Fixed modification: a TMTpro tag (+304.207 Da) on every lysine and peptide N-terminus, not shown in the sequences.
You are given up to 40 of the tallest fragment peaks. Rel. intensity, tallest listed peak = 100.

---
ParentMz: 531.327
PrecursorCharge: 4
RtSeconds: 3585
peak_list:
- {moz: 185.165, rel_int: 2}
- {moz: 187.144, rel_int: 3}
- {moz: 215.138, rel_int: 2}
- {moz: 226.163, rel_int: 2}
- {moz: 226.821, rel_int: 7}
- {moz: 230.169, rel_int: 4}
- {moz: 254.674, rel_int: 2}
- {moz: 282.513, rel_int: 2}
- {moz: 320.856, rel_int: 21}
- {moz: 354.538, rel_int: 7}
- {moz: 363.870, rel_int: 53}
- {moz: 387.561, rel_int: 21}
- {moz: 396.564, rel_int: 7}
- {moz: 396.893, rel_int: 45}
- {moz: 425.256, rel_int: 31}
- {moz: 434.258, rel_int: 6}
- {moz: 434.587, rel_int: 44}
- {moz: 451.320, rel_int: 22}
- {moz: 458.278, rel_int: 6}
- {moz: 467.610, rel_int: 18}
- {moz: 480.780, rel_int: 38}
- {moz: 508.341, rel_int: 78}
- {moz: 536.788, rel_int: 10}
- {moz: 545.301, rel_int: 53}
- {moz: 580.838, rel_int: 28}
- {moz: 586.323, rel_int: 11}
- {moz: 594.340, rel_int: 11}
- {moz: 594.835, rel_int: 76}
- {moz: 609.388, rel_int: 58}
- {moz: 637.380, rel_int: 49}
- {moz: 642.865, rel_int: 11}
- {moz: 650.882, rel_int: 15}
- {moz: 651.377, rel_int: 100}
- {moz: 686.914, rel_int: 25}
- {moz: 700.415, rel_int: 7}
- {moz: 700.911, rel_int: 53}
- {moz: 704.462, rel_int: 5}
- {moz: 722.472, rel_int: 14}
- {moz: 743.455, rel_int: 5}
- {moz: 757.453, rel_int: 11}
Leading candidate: IRRDDEVIVLTGK
Reliability: 99%
Formula: C81[13C]14H166N22[15N]4O27; Explained intensity: 76%; Bond coverage: 9 of 12; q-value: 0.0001
Peak identities: 451.320 = y1+, 226.163 = y1++, 508.341 = y2+, 254.674 = y2++, 609.388 = y3+, 722.472 = y4+, 282.513 = b4+++, 480.780 = b5++, 320.856 = b5+++, 545.301 = b6++, 363.870 = b6+++, 594.835 = b7++, 396.893 = b7+++, 651.377 = b8++, 434.587 = b8+++, 700.911 = b9++, 467.610 = b9+++, 757.453 = b10++, 704.462 = y4-H2O+, 536.788 = b6-NH3++, 586.323 = b7-NH3++, 642.865 = b8-NH3++, 187.144 = internal LT-CO, 215.138 = internal LT

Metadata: The protease here was trypsin. Instrument for these spectra: Orbitrap Fusion Lumos.